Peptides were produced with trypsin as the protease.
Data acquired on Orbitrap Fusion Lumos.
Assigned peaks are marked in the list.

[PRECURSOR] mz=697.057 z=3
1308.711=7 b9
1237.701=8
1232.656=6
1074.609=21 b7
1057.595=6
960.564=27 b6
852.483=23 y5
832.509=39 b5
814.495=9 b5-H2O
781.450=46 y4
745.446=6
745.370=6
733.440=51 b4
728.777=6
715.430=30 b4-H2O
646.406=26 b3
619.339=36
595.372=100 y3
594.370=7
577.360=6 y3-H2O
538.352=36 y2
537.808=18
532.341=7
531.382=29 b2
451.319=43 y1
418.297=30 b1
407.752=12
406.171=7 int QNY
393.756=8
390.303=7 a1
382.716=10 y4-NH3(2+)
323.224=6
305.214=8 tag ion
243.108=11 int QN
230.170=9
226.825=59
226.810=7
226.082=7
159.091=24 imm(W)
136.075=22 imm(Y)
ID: [+304.2071]-LIN[+0.9840]SVQNYAWGSK[+304.2071] (confident, 99%)
Modifications: a TMTpro tag on the N-terminus, deamidation on N3 and a TMTpro tag on K13; Molecular formula: C83[13C]14H151N19[15N]4O27; Precursor neutral mass: 2088.149 Da; Residues whose order the peaks leave open: none